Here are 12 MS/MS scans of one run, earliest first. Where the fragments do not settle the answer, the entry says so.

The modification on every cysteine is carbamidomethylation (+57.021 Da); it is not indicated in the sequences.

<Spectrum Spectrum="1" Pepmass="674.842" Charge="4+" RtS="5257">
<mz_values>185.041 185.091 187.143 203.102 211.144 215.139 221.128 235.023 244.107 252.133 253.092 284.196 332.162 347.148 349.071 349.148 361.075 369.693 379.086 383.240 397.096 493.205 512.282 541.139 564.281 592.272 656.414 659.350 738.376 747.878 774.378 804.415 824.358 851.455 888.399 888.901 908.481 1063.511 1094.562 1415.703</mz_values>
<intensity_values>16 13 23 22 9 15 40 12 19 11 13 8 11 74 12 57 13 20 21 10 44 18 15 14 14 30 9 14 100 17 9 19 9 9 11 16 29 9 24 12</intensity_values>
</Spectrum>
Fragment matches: y6 (738.376), internal PEEHV (592.272), y8 (908.481), y9 (1094.562), b2 (203.102), y6^2 (369.693), internal PEEH (493.205), y4 (512.282), b2-H2O (185.091), b14 (1415.703), b3-H2O (332.162), y3 (383.240), y13-H2O^2 (774.378), y7 (851.455)
Call: TTFLLAHGSTTLDGWWGIPEEHVK picked at isotope +1 [fairly high]
Calculated monoisotopic mass: 2694.3442 Da
Taxon: Nitrospira moscoviensis

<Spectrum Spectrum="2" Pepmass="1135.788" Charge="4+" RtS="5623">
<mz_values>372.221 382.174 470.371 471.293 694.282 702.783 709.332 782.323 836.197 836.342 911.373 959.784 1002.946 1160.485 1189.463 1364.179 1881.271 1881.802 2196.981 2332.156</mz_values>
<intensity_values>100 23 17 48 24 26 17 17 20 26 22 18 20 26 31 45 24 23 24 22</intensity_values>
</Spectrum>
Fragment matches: y4 (372.221), y5 (471.293), y25^2 (1364.179), b9 (1189.463), b11^2 (702.783), b11-NH3^2 (694.282), internal SFF (382.174), b7 (911.373), b6 (782.323)
Call: LQCDQHEFMQSFFLPVMNPHYAVVKEDGSFEIKDVPAGK picked at isotope +2 [low] or LQCDQHEFMQSFFLPVMN(+0.98)PHYAVVKEDGSFEIKDVPAGK picked at isotope +1 [very low]

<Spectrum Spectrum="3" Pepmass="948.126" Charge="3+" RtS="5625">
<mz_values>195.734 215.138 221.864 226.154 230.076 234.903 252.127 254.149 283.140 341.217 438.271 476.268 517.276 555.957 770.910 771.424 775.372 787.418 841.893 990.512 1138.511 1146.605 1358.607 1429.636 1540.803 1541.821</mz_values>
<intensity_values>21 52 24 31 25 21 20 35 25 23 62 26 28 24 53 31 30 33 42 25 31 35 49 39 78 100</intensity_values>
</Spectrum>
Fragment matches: nothing assigned
Call: unidentified

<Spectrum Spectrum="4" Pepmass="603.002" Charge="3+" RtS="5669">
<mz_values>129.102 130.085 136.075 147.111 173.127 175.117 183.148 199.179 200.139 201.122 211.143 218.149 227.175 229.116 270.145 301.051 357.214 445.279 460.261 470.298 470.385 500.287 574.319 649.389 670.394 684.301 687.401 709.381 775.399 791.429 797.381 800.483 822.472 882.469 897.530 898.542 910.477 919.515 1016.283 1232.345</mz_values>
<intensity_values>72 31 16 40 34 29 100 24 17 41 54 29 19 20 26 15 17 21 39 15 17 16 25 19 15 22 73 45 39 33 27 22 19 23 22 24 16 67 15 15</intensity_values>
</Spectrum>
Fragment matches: y6 (687.401), y1-H2O (129.102), b2 (201.122), y1 (147.111), a2 (173.127), y1-NH3 (130.085), y2 (218.149), b7 (797.381), b3-H2O (270.145), y5 (574.319), a8 (882.469), y7 (800.483), b6 (684.301), y8 (897.530), y4 (445.279), y2-H2O (200.139), b8 (910.477)
Call: ISSMKDLLPILEQVAK + a sodium ion in place of a proton (+21.982 Da) (site open) [fairly high]
Taxon: Nitrospira moscoviensis

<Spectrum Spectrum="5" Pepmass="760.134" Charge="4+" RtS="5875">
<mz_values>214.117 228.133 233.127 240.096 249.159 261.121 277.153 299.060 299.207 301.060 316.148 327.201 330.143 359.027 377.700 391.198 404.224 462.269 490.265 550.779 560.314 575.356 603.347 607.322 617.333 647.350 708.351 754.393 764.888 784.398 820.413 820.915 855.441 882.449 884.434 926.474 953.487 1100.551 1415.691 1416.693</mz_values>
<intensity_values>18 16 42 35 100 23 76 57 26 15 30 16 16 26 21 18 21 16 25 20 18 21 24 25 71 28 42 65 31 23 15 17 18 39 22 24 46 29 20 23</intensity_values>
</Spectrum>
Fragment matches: a2 (249.159), b2 (277.153), y7 (617.333), y8 (754.393), y10 (953.487), internal PY-CO (233.127), y14^2 (708.351), y9 (882.449), y15^2 (764.888), internal LSD (316.148), y11 (1100.551), b5 (490.265), y12^2 (607.322), b6 (603.347), y14 isotope (1416.693), internal PY (261.121), y17-NH3^2 (884.434), y4 (404.224), y8^2 (377.700), a6 (575.356), y14 (1415.691), y11^2 (550.779), y6 (560.314), internal VGG (214.117), y16-NH3^2 isotope (820.915), a5 (462.269), internal VGGL (327.201), internal GGL (228.133), y16-NH3^2 (820.413)
Call: IYVGGLPYSATEQQLSDLFAQHGGVASAR picked at isotope +2 [fairly high]
Calculated monoisotopic mass: 3034.5148 Da
Taxon: Nitrospira moscoviensis

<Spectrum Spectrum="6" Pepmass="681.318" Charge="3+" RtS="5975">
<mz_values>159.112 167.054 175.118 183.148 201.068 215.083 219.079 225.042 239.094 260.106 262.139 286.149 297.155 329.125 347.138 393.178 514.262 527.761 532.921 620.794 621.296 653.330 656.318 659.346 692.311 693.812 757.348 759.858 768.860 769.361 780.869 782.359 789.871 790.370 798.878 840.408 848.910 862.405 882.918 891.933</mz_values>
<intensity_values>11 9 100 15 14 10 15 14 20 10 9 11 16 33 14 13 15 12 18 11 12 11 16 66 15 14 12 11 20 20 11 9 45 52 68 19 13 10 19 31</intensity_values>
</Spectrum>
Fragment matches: y1 (175.118), y14^2 (798.878), y6 (659.346), y14-NH3^2 (790.370), y14-H2O^2 (789.871), b4-H2O (329.125), y16^2 (891.933), y16-H2O^2 (882.918), internal MS (219.079), y4-NH3 (514.262), b4 (347.138), y12^2 (693.812), internal MS-H2O (201.068), y2-H2O (286.149), b3 (260.106)
Call: AGMSVPIAFAVWDGANIER with a calcium ion in place of two protons (+37.947 Da); the site is not settled [low]

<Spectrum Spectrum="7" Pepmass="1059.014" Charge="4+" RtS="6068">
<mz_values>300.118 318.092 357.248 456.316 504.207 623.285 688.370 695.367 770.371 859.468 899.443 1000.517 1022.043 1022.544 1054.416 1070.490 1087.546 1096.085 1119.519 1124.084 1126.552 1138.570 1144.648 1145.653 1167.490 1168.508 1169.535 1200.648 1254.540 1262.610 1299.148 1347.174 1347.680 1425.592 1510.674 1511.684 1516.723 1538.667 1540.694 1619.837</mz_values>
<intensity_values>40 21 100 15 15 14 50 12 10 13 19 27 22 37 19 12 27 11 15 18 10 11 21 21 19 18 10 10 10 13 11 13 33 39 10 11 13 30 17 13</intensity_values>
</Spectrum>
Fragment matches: y3 (357.248), internal PSD (300.118), b14 (1425.592), y18^2 isotope (1022.544), y24^2 isotope (1347.680), b15 (1538.667), y18^2 (1022.043), y10 (1144.648), y10 isotope (1145.653), b3 (318.092), b10 (1054.416), b11 (1167.490), y20^2 (1124.084), y4 (456.316), internal PSDFG (504.207), y24^2 (1347.174), y34^3 (1262.610), y15^2 (859.468), a15 isotope (1511.684), a15 (1510.674), b12 (1254.540)
Call: SDDAGGVWHEISGNLPSDFGFPIDVHAHEPDTIYVVPIK picked at isotope +2 [fairly high]
Calculated monoisotopic mass: 4230.0334 Da
Taxon: Nitrospira moscoviensis

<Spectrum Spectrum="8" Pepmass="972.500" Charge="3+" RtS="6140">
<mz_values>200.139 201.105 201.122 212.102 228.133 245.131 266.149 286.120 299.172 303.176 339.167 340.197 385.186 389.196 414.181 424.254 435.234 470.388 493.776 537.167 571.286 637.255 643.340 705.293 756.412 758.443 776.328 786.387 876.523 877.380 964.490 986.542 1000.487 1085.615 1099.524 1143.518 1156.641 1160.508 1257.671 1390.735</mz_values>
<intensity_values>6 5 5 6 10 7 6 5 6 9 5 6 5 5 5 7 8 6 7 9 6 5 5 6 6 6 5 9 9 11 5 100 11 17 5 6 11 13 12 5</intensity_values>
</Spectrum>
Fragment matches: y9 (986.542), y10 (1085.615), b10 (1000.487), y11 (1156.641), b2 (228.133), y3 (303.176), y9^2 (493.776), internal LM (245.131), y7 (758.443), b3 (299.172), b8 (756.412), internal PMTQL (571.286), a2 (200.139), b7 (643.340), internal SL (201.122), internal PCVG (414.181)
Call: QVASSLGIDEPCVGLMTAVPMTQLIAGR picked at isotope +1 [fairly high]
Calculated monoisotopic mass: 2913.4762 Da
Taxon: Nitrospira moscoviensis

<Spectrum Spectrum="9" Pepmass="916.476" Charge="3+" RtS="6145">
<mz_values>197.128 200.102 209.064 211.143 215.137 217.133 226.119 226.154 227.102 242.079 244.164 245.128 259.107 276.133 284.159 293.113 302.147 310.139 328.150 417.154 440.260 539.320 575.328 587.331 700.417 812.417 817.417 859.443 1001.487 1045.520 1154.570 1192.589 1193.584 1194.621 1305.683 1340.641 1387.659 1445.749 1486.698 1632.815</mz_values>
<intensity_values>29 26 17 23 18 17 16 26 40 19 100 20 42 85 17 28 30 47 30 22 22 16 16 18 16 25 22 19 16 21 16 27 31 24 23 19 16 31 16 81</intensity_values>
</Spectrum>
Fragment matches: y14 (1632.815), internal PET-H2O (310.139), b12-H2O (1193.584), internal PET (328.150), b3 (302.147), y10 (1192.589), y7-NH3 (812.417), b12-NH3 (1194.621), y11 (1305.683), y4 (440.260), internal NCAA (417.154), y9 (1045.520), b13 (1340.641), y5 (587.331), y6 (700.417), b10 (1001.487)
Call: GPFVALNCAAIPETLFESELFGHVK picked at isotope +1 [fairly high]
Calculated monoisotopic mass: 2745.3836 Da
Taxon: Nitrospira moscoviensis

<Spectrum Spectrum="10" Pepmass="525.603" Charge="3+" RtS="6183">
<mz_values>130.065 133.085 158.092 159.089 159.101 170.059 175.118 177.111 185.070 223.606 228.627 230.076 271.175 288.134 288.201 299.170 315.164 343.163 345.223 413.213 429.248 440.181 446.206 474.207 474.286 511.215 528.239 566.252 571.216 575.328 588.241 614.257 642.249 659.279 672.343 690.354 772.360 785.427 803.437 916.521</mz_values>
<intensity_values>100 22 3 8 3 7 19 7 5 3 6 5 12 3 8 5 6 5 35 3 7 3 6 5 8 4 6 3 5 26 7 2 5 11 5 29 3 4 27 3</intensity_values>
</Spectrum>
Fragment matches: y5 (690.354), y6 (803.437), y4 (575.328), y1 (175.118), y2-NH3 (271.175), b7 (659.279), y2 (288.201), Imm-W (159.089), b6 (588.241), internal N(+0.98)GG (230.076), b7-NH3 (642.249), b6-NH3 (571.216), internal INA (299.170), y5-H2O (672.343), y6-H2O (785.427), y7 (916.521), y1-NH3 (158.092), b8 (772.360), internal TW (288.134)
Call: MN(+0.98)GGINALLDTWIR [fairly high]
Calculated monoisotopic mass: 1573.7923 Da

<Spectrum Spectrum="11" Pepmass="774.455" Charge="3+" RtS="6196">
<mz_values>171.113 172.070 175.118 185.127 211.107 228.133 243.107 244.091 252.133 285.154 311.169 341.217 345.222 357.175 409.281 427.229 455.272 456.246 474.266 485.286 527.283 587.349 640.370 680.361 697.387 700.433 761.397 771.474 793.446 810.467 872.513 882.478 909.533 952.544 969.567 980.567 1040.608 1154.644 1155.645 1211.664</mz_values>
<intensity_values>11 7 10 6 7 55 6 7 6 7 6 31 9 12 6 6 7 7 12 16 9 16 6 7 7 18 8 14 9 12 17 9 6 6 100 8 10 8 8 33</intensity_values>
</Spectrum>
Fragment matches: b3 (228.133), b4 (341.217), y6 (700.433), y5 (587.349), internal VAGE (357.175), b2 (171.113), b8-H2O (793.446), internal GVAG (285.154)
Call: GIGLM(+15.99)LLPAVLLGVAGEIVFPPK picked at isotope +1 [very low] or AFSVAFGLAIHPKIVRPRWR [very low]

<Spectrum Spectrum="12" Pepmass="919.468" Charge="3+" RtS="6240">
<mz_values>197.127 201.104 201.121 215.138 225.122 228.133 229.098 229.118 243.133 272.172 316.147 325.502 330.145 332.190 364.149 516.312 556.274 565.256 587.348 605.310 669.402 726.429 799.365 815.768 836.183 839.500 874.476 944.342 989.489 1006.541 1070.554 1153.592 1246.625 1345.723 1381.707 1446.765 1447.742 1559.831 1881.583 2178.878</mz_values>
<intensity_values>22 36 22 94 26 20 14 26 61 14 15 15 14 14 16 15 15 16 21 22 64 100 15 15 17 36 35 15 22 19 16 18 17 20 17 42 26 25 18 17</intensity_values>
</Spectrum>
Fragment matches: a2 (215.138), b2 (243.133), y13 (1446.765), y8 (874.476), b2-H2O (225.122), y14 (1559.831), y9 (989.489), y5 (605.310), y12 (1345.723), y11 (1246.625), internal TDF (364.149), internal PMT (330.145)
Call: ELFPMTTDFLITVEKDGVLMEVAR picked at isotope +2 [fairly high]
Calculated monoisotopic mass: 2753.4020 Da
Taxon: Nitrospira moscoviensis

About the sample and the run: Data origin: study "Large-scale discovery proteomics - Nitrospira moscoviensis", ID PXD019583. Species: Nitrospira moscoviensis. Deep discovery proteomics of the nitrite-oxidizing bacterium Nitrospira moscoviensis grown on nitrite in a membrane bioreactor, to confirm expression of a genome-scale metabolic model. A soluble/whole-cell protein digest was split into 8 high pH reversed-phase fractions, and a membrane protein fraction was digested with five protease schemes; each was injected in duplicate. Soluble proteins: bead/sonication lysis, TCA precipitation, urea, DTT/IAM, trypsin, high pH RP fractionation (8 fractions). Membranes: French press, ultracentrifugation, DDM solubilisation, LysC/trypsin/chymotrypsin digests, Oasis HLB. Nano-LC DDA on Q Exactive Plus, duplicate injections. Sample details: run type: fraction series; strain: M-1; genome: NZ_CP011801.1; material: cells; medium: NOB mineral salts medium with nitrite; setting: membrane bioreactor, steady state; extract: soluble protein fraction, high pH reversed-phase fractionated; fraction: high pH fraction 7. The proteins were cleaved with trypsin.